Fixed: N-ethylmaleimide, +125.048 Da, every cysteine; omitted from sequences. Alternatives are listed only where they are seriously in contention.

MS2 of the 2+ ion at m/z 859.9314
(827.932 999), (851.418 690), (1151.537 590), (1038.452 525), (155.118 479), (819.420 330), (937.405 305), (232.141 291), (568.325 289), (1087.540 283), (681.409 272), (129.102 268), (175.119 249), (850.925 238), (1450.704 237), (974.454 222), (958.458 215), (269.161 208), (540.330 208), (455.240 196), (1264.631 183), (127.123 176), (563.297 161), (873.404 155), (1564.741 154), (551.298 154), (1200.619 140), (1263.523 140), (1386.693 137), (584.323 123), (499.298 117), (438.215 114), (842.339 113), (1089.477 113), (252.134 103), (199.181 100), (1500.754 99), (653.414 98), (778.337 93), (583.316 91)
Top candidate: [+26.0157]-KNWILTGSDDM[+15.9949]QIR, fairly confident
Calculated mass: 1717.8458 Da; Precursor mass error: +1.4 ppm; Protein match: Coatomer subunit beta' (beta'COP, O62621); Protein positions: 69-82; Residues the ladder does not order: G7-D10, M11-I13
Ion assignments: 175.119 y1, 563.297 y4, 937.405 y8, 1038.452 y9, 1151.537 y10, 1264.631 y11, 1450.704 y12, 1564.741 y13, 155.118 b1, 269.161 b2, 455.240 b3, 568.325 b4, 681.409 b5, 499.298 y4-CH4SO, 873.404 y8-CH4SO, 974.454 y9-CH4SO, 1087.540 y10-CH4SO, 1200.619 y11-CH4SO, 1386.693 y12-CH4SO, 1500.754 y13-CH4SO, 252.134 b2-NH3, 438.215 b3-NH3, 551.298 b4-NH3, 127.123 a1, 540.330 a4, 653.414 a5, 827.932 precursor-CH4SO^2, 850.925 precursor-H2O^2, 851.418 precursor-NH3^2

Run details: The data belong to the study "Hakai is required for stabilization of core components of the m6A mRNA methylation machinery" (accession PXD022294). Species sampled: Drosophila melanogaster. The proteins had been digested by trypsin. MS/MS on Q Exactive Plus, fragmentation by HCD.